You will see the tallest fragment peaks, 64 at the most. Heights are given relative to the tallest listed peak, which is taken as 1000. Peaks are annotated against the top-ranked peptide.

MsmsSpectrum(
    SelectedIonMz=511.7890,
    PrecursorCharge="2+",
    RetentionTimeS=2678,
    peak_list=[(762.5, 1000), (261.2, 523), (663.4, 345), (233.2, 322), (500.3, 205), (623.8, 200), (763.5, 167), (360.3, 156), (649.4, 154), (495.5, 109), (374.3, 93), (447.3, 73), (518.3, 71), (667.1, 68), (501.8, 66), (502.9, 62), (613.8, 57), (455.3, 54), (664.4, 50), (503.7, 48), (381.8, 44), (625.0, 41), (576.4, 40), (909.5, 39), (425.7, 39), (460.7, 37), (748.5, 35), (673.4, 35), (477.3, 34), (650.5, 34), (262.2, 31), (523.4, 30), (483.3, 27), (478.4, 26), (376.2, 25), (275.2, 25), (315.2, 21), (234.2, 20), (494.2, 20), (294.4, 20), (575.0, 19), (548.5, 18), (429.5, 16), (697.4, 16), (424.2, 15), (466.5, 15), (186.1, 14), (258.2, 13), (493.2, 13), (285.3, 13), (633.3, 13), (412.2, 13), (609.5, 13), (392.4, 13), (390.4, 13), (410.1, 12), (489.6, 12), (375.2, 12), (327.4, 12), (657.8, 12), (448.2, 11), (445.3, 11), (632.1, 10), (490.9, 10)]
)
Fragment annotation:
500.3,y4
663.4,y5 +Y
762.5,y6 +V
381.8,y6++
909.5,y7 +F
455.3,y7++
261.2,b2 +IF
360.3,b3 +V
523.4,b4 +Y
483.3,y4-NH3
233.2,a2
664.4,y5 M+1
763.5,y6 M+1
Sequence: IFVYPVER
Confidence in the match: 0.95
Not ruled out: n/a
Modifications: none; Formula: C50H75N11O12; Precursor mass error: +3.7 ppm

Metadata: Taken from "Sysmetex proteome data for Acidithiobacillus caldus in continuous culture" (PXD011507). Source species: Acidithiobacillus caldus. Experimental condition: strain: DSM 8584; genome: GCF_000175575.2; setting: axenic continuous culture, 38 °C; medium: Mackintosh basal salt medium with 5 mM potassium tetrathionate, pH 2.0. Enzymatic digestion was performed using trypsin. Peptides were fragmented with CID and the spectra were recorded on LTQ Orbitrap Elite. Low-resolution MS/MS; allow 0.5 m/z on fragment masses.